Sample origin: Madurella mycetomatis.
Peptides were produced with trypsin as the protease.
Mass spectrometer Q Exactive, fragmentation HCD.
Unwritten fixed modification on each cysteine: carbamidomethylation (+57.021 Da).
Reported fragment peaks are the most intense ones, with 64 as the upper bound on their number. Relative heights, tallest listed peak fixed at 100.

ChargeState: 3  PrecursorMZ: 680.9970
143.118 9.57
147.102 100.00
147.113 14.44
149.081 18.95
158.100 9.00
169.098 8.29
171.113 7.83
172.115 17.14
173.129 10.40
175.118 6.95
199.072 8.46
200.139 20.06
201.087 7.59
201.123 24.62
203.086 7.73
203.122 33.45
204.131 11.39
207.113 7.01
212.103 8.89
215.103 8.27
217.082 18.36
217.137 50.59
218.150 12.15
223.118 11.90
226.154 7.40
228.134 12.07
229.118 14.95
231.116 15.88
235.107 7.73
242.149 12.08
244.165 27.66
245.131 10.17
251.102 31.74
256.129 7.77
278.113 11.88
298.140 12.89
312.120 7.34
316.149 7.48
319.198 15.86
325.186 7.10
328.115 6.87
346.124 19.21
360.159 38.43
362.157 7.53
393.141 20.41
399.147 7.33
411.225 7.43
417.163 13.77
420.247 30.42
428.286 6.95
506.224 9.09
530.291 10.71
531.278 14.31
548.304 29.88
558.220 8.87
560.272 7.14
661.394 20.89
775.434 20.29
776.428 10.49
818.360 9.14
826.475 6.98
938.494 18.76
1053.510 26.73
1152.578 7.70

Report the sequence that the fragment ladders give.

The 3+ precursor ion, m/z 680.9970, has neutral mass 2039.969 Da.

y series (read from the C-terminus; start 19.018, water plus a proton):
y1 147.113: +128.095 = K
y2 218.150: +71.037 = A
y3 319.198: +101.048 = T
y4 420.247: +101.049 = T
y5 548.304: +128.057 = Q
y6 661.394: +113.090 = L/I
y7 775.434: +114.040 = N
y8 938.494: +163.060 = Y
y9 1053.510: +115.016 = D
y10 1152.578: +99.068 = V
End of the y ladder to MH+: 888.40 = an unassigned stretch

Stepping through the b ions from the N-terminus, beginning from a proton (1.007):
b2 245.131: +244.124 = a gap (could be F + P, or L/I + M, in either order)
b3 360.159: +115.028 = D
b5 560.272: +200.113 = a gap (could be L/I + S, or T + V, in either order)
b7 818.360: +258.088 = maybe E + E

Between the cleavages of b 818.360 and y 1152.578, by the precursor mass: 71.05 = A

From these steps alone: [244.124]D[200.113][258.088]AVDYNLQTTAK. Each L may be isoleucine.

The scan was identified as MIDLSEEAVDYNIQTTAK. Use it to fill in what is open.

244.124 = MI (calculated 244.125)
200.113 = LS (calculated 200.116)
258.088 = EE (calculated 258.085)
Calculated mass 2039.972 Da; observed 2039.969 Da.

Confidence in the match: secure
Marked peaks: y1 (147.113), y2-H2O (200.139), y2-NH3 (201.123), a2 (217.137), y2 (218.150), b2 (245.131), internal DLS-H2O (298.140), internal DLS (316.149), y3 (319.198), internal SEE-H2O (328.115), internal SEE (346.124), b3 (360.159), internal DYN (393.141), internal SEEA (417.163), y4 (420.247), internal DYNI (506.224), y5-H2O (530.291), y5-NH3 (531.278), y5 (548.304), b5 (560.272), y6 (661.394), y7 (775.434), b7 (818.360), y8 (938.494), y9 (1053.510), y10 (1152.578)